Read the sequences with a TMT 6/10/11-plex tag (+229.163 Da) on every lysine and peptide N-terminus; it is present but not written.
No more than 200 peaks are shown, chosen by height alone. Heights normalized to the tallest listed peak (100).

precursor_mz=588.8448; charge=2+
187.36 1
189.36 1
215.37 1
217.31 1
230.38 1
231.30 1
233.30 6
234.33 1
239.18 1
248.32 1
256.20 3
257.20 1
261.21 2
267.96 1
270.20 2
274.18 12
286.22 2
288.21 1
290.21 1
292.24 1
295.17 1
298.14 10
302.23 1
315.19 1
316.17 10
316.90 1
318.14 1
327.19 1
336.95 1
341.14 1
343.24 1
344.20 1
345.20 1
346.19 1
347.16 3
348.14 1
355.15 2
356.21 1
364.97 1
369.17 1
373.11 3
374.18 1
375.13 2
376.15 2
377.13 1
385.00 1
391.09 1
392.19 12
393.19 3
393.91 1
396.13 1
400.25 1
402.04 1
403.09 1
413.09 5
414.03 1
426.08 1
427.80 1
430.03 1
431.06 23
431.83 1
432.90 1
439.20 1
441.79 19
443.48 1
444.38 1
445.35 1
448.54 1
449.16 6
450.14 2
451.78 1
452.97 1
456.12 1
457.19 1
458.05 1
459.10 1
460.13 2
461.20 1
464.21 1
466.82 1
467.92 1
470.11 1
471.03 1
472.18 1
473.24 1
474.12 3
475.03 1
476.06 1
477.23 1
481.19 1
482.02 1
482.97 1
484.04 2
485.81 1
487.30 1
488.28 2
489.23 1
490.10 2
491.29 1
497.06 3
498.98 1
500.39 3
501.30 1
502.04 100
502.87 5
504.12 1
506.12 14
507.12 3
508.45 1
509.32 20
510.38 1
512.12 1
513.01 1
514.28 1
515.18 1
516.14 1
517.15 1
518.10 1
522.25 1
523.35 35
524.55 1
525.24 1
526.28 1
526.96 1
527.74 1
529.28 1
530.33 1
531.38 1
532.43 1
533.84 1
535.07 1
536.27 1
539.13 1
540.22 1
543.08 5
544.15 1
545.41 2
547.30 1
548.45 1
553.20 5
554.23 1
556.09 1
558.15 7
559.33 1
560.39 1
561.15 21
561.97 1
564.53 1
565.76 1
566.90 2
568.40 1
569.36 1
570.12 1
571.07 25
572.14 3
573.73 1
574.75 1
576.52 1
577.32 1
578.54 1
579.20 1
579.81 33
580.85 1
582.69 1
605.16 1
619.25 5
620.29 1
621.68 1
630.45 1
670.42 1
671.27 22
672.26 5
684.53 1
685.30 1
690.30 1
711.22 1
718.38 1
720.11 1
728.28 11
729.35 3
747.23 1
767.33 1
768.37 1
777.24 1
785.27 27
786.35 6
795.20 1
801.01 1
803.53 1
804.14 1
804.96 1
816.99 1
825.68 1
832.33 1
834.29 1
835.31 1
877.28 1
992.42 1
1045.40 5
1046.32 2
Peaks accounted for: y3 +PYL at 392.19; y4 +G at 449.16; y5 +G at 506.12; y6 +L at 619.25; b4 at 558.15; b5 +L at 671.27; b6 +G at 728.28; b7 +G at 785.27; b9 +PY at 1045.40; y4-H2O at 431.06; precursor-H2O++ at 579.81; y3 iso1 at 393.19; y4 iso1 at 450.14; y5 iso1 at 507.12; b4 iso1 at 559.33; y6 iso1 at 620.29; b6 iso1 at 729.35; b7 iso1 at 786.35; b9 iso1 at 1046.32
Likeliest peptide: LGSALGGPYL
Probability correct: 99%
Next best: nothing close
Formula: C52[13C]4H90N11[15N]O15; Calculated mass: 1175.6753 Da; Protein: GDP-fucose protein O-fucosyltransferase 2 (POFUT2, Q9Y2G5); Location: 280-289; Protein's organism: Homo sapiens; Neutral mass: 1175.675 Da; Specificity: one end was not made by the enzyme; Residues the ladder does not order: L1-A4, P8-Y9

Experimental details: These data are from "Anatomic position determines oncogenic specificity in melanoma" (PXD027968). Sample source (organism): Homo sapiens. Experimental condition: strain: WM3918; material: melanoma cells; genotype: CRKL overexpression; extract: anti-V5 immunoprecipitation; multiplexed groups: V5-tagged CRKL bait (6 replicates) and untagged CRKL control (5 replicates). Digested with trypsin. Precursors were fragmented using CID; instrument: Orbitrap Fusion Lumos. Fragment tolerance: 0.5 m/z.